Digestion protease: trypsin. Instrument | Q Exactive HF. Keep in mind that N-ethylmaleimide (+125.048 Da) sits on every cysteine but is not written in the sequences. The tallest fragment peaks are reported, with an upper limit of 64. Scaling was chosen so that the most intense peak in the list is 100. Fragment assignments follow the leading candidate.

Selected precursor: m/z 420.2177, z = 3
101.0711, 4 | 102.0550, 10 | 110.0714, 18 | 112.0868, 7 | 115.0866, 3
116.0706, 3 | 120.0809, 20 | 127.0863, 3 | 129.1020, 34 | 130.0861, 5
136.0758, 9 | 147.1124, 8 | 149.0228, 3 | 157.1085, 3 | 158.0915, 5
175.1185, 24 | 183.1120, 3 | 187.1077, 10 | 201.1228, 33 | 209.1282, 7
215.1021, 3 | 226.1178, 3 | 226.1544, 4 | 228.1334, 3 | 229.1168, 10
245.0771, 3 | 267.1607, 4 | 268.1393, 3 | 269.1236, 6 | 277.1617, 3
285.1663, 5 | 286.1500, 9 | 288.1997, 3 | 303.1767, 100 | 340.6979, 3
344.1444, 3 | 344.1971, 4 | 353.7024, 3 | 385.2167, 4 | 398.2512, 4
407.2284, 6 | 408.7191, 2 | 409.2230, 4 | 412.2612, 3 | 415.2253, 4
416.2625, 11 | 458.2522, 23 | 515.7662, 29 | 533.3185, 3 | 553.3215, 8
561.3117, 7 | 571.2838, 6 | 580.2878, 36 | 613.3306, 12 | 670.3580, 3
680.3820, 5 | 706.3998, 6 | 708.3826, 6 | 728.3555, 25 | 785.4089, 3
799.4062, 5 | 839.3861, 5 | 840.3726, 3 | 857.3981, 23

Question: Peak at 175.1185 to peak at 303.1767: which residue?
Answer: A difference of 128.0582 is observed; it matches glutamine (Q), residue mass 128.0586.

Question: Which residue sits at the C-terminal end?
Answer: Arginine, symbol R.

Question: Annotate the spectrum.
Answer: 303.18 (y2); 580.29 (y9++); 201.12 (a2); 515.77 (y8++); 728.36 (b6); 175.12 (y1); 458.25 (y7++); 187.11 (int DV-CO); 229.12 (b2); 102.06 (immonium E); 286.15 (y2-NH3); 112.09 (immonium R-NH3); 571.28 (y9-H2O++); 158.09 (y1-NH3); 799.41 (y6-NH3); 285.17 (y2-H2O); 344.20 (y5++); 385.22 (int VER); 101.07 (immonium Q); 344.14 (b3); 215.10 (int DV); 245.08 (int ED); 670.36 (y5-NH3); 157.11 (y1-H2O); 408.72 (y6++)

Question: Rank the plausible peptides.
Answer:
1. VEDVERLDQR (99%)

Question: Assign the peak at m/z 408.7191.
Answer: m/z 408.7191 is identified as y6++, representing the last 6 residues (ERLDQR), charge 2+.

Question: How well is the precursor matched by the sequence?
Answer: The calculated m/z is 420.2177, so the error is 0.0 ppm.